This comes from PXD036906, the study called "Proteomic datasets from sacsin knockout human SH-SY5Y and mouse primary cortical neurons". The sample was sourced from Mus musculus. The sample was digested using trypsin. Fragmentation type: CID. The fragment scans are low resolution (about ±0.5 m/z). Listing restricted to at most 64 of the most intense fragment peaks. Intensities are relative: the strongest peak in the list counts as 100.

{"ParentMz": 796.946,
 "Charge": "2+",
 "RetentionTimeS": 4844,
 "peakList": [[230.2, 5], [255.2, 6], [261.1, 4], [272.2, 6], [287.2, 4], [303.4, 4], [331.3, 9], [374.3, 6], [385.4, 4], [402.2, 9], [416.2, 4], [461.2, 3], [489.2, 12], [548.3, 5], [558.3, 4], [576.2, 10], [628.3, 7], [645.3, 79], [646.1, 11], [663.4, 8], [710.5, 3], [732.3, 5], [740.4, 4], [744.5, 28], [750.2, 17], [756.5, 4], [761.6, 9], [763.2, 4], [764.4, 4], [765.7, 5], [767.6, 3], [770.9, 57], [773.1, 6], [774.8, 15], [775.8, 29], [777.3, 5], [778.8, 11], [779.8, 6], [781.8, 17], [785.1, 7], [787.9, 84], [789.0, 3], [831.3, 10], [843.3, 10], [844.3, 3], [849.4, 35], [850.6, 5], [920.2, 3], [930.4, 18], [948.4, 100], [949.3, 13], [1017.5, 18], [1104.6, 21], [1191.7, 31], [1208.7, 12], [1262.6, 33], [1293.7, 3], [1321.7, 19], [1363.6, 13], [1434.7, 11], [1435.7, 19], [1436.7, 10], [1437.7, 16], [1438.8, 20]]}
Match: [+229.1629]-TASSSSVVPYLPR, 99%
Modified residues: a TMT 6/10/11-plex tag on the N-terminus
Elemental formula: C68[13C]4H118N17[15N]O22
Calculated monoisotopic mass: 1591.8773 Da
Share of listed intensity explained: 67%
Source protein: Tyrosine-protein kinase ABL2 (Abl2, Q4JIM5)
Protein's organism: Mus musculus
Measured neutral mass: 1591.877 Da
Peak assignments: 255.2 = y2-NH3; 272.2 = y2; 331.3 = b1; 374.3 = a2; 385.4 = y3; 402.2 = b2; 461.2 = a3; 489.2 = b3; 558.3 = b4-H2O; 576.2 = b4; 628.3 = y5-NH3; 645.3 = y5; 646.1 = y5 isotope; 663.4 = b5; 732.3 = b6-H2O; 744.5 = y6; 750.2 = b6; 787.9 = p-H2O^2+; 831.3 = b7-H2O; 843.3 = y7; 844.3 = y7 isotope; 849.4 = b7; 930.4 = y8; 948.4 = b8; 949.3 = b8 isotope; 1017.5 = y9; 1104.6 = y10; 1191.7 = y11; 1208.7 = b10; 1262.6 = y12; 1293.7 = a11; 1321.7 = b11